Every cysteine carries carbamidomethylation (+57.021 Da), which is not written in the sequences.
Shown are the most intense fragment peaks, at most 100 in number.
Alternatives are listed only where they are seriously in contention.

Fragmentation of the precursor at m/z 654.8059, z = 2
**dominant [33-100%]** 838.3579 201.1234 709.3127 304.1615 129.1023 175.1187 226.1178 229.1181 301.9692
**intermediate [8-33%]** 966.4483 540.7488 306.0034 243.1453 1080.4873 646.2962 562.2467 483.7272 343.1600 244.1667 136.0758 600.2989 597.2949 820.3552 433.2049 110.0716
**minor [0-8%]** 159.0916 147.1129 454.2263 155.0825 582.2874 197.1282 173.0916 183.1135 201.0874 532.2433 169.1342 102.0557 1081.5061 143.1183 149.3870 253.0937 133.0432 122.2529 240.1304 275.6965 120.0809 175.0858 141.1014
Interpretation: DLNKEFEEER
Chance of being right: 99%
Could also be: n/a
Modifications: none; Molecular formula: C55H85N15O22; Monoisotopic mass: 1307.5994 Da; Cleavages seen: 9 of 9; Neutral mass: 1307.597 Da; Order not shown by the fragments: none
Annotated peaks: 102.0557 = Imm-E, 120.0809 = Imm-F, 175.1187 = y1, 201.1234 = a2, 229.1181 = b2, 243.1453 = internal-NK, 304.1615 = y2, 343.1600 = b3, 433.2049 = y3, 454.2263 = b4-17, 483.7272 = y7^2, 532.2433 = y8-17^2, 540.7488 = y8^2, 562.2467 = y4, 582.2874 = b5-18, 597.2949 = y9^2, 600.2989 = b5, 646.2962 = parent-17^2, 709.3127 = y5, 820.3552 = y6-18, 838.3579 = y6, 966.4483 = y7, 1080.4873 = y8

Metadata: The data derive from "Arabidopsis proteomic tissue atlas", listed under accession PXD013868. Source organism: Arabidopsis thaliana. Sample details: strain: Columbia-0; genotype: wild type. Proteins were proteolysed with trypsin. Spectra from Q Exactive HF, fragmentation method HCD.